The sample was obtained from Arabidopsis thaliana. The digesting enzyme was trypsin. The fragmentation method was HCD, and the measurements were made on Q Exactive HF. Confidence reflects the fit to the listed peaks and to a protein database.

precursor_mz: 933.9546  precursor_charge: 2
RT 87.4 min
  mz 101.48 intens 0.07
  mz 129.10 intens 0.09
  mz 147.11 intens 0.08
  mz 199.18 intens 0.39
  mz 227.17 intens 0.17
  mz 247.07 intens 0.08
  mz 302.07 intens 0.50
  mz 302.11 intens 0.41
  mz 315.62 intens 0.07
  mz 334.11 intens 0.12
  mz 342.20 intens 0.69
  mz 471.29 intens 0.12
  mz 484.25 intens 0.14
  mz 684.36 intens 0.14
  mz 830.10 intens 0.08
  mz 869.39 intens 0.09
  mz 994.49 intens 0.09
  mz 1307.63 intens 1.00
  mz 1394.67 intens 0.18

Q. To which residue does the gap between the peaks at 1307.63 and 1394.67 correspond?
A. That is a gap of 87.04, so it matches serine (S) (residue mass 87.03).

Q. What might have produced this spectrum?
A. {"LLDMSPDTYFSLHAEK": "almost certain"}

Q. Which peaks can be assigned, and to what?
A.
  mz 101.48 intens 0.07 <?>
  mz 129.10 intens 0.09 <y(1)-H2O>
  mz 147.11 intens 0.08 <y(1)>
  mz 199.18 intens 0.39 <a(2)>
  mz 227.17 intens 0.17 <b(2)>
  mz 247.07 intens 0.08 <internal-DM>
  mz 302.07 intens 0.50 <?>
  mz 302.11 intens 0.41 <?>
  mz 315.62 intens 0.07 <?>
  mz 334.11 intens 0.12 <internal-DMS>
  mz 342.20 intens 0.69 <b(3)>
  mz 471.29 intens 0.12 <?>
  mz 484.25 intens 0.14 <y(4)>
  mz 684.36 intens 0.14 <y(6)>
  mz 830.10 intens 0.08 <?>
  mz 869.39 intens 0.09 <?>
  mz 994.49 intens 0.09 <y(8)>
  mz 1307.63 intens 1.00 <y(11)>
  mz 1394.67 intens 0.18 <y(12)>